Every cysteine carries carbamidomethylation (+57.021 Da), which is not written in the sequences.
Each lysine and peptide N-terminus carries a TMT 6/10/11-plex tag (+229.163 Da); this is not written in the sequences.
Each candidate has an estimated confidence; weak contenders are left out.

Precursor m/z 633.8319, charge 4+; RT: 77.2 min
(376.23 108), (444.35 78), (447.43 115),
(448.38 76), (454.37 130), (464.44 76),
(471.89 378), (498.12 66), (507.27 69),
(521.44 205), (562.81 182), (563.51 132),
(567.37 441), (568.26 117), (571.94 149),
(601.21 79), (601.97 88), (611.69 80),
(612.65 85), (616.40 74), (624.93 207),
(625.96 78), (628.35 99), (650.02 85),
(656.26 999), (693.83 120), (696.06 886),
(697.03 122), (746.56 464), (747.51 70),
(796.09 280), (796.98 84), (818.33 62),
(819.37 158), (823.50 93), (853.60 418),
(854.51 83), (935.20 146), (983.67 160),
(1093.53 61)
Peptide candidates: {"SHLPYDVTPEQALSHPEVQR": 0.90}
Chemical formula: C109[13C]4H175N30[15N]O35 | Theoretical neutral mass: 2531.2971 Da | Error: +0.5 ppm | Bond coverage: 8 of 19 | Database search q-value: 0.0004 | Species: Homo sapiens | Precursor neutral mass: 2531.298 Da | Order not fixed by the main ion series: S1-H2, P9-H15, P16-R20
Peaks accounted for: b2 (454.37), y12+++ (464.44), b6++ (471.89), y13+++ (498.12), b7++ (521.44), b3 (567.37), b3 isotope (568.26), b8++ (571.94), y5 (628.35), y17+++ (656.26), y18+++ (693.83), y12++ (696.06), y13++ (746.56), y14++ (796.09), y15++ (853.60), y16++ (935.20), y17++ (983.67)

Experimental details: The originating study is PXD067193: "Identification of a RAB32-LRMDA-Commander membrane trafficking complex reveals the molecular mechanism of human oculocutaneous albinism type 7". Species: Homo sapiens. Sample conditions: material: GFP-trap pulldown from cultured cells; treatment: GFP-trap pull-down; method: TMT 10plex, high-pH fractionated, SPS-MS3, Proteome Discoverer result file. The digestion used trypsin. Fragmentation used: CID. MS2 resolution: low (0.5 m/z tolerance).